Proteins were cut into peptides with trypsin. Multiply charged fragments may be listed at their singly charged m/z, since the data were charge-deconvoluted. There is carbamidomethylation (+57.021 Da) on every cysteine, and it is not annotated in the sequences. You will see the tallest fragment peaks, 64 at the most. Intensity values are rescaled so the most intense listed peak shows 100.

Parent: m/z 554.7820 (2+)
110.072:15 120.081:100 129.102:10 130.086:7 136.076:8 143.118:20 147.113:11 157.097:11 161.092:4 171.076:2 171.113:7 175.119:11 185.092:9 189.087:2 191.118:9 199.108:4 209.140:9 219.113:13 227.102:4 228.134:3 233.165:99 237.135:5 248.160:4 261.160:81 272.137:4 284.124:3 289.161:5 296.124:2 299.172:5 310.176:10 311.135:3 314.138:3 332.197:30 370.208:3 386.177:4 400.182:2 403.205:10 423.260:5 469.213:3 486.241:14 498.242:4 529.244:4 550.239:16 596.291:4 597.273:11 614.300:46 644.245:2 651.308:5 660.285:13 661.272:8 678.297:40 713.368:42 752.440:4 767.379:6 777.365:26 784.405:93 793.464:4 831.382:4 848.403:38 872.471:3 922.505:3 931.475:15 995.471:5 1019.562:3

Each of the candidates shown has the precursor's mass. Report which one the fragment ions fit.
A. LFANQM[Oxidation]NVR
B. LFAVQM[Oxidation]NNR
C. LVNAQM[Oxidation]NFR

Which one? B, LFAVQM[Oxidation]NNR. How many b and y ions match? 7 for A, 11 for B and 3 for C.

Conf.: secure, 99%
Fragment assignments: 120.081: imm(F); 233.165: a2; 784.405: y7-CH4SO; 261.160: b2; 614.300: y5-CH4SO; 713.368: y6-CH4SO; 678.297: y5; 848.403: y7; 332.197: b3; 777.365: y6; 143.118: internal-AV-CO; 550.239: y4; 931.475: y8-CH4SO; 486.241: y4-CH4SO; 219.113: internal-FA; 175.119: y1; 403.205: y3; 191.118: internal-FA-CO; 661.272: y5-NH3; 171.113: internal-AV; 299.172: internal-AVQ; 995.471: y8; 289.161: y2; 386.177: y3-NH3; 272.137: y2-NH3; 498.242: y8²⁺; 831.382: y7-NH3; 228.134: internal-VQ